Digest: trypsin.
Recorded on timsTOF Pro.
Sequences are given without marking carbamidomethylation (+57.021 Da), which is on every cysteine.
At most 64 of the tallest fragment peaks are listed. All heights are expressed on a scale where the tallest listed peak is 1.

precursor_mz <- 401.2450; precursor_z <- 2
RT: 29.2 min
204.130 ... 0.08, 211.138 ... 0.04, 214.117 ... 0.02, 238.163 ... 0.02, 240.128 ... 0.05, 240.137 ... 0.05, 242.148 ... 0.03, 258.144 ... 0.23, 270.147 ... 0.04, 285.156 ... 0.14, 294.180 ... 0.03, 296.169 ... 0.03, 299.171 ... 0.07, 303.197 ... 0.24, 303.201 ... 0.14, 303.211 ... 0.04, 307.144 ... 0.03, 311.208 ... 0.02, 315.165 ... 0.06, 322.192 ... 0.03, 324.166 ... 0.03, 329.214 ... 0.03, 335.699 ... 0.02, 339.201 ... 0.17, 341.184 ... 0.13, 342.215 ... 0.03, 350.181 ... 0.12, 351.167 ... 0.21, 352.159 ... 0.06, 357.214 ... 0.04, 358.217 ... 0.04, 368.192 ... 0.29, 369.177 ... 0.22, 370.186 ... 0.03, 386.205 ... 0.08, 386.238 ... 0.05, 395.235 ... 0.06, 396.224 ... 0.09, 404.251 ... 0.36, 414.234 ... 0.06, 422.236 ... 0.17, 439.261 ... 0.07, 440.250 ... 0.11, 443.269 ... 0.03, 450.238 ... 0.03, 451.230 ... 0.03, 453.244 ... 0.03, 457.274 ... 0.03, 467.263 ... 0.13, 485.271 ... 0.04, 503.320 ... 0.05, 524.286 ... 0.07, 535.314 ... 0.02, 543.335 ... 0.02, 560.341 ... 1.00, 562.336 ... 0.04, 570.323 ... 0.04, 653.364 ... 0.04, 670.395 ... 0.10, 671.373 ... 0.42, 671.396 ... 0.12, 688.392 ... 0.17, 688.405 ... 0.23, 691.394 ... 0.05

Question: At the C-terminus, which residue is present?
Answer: Lysine, K.

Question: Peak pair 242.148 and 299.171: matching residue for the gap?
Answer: The peaks are 57.023 apart, matching glycine (G) with residue mass 57.021.

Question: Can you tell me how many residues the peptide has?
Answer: Length: 8 residues.

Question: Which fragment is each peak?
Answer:
mz,ion
204.130,y2 +GK
303.201,y3 +V
404.251,y4 +T
503.320,y5 +V
560.341,y6 +G
688.405,y7 +Q
242.148,b2 +IQ
299.171,b3 +G
386.238,y4-H2O
670.395,y7-H2O
671.373,y7-NH3
335.699,y7-H2O++
258.144,GVT internal
285.156,QGV internal
357.214,GVTV internal
386.205,QGVT internal

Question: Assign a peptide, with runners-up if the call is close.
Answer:
- IQGVTVGK: 99%

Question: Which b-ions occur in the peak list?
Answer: b2 and b3.

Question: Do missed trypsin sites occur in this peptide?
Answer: No missed cleavages.

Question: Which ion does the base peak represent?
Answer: Ion: y6. m/z: 560.341. Corresponds to the last 6 residues (GVTVGK), charge 1+.

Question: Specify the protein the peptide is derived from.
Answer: Large ribosomal subunit protein uL3 (rplC, Q9A8V3), residues 115 to 122.